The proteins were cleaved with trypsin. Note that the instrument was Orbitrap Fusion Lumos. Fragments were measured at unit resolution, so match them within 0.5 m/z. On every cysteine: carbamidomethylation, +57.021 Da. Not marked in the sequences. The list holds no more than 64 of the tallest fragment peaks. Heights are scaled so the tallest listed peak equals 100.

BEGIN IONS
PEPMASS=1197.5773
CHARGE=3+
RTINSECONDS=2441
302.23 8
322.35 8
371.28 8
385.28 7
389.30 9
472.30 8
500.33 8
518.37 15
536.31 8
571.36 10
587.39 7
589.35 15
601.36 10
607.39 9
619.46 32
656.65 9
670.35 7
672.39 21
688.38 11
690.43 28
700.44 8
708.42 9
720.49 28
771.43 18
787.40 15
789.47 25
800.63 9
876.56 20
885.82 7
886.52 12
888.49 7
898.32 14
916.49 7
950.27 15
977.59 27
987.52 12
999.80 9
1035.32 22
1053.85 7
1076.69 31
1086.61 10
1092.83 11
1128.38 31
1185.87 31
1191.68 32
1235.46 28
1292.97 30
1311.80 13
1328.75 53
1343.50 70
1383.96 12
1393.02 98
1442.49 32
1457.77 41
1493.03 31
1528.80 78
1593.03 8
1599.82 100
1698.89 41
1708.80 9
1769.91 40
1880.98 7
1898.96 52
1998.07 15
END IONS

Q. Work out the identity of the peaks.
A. y_2 = 322.35, y_5 = 619.46, y_6 = 720.49, y_8 = 876.56, y_9 = 977.59, y_10 = 1076.69, y_11 = 1191.68, y_12 = 1328.75, y_13 = 1457.77, y_14 = 1528.80, y_15 = 1599.82, y_15++ = 800.63, y_16 = 1698.89, y_17 = 1769.91, y_17++ = 885.82, y_18 = 1898.96, y_18++ = 950.27, y_19 = 1998.07, y_19++ = 999.80, y_20++ = 1035.32, y_21++ = 1092.83, y_22++ = 1128.38, y_23++ = 1185.87, y_24++ = 1235.46, y_25++ = 1292.97, y_26++ = 1343.50, y_27++ = 1393.02, y_28++ = 1442.49, y_29++ = 1493.03, y_31++ = 1593.03, b_5 = 536.31, b_6 = 607.39, b_7 = 708.42, b_34++ = 1708.80, y_5-H2O = 601.36, y_11-H2O++ = 587.39, y_12-NH3 = 1311.80, y_18-H2O = 1880.98, y_27-H2O++ = 1383.96, b_4-H2O = 389.30, b_5-H2O = 518.37, b_6-H2O = 589.35, b_8-H2O = 789.47, b_9-H2O = 888.49, b_20-H2O++ = 987.52, b_7-H2O or y_20+++ = 690.43

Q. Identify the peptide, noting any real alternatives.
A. SAFTEATVVTDVDADAVEAVAAEHDVTGVTPAEFR (99%)

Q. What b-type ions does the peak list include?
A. b5, b6, b7 and b34.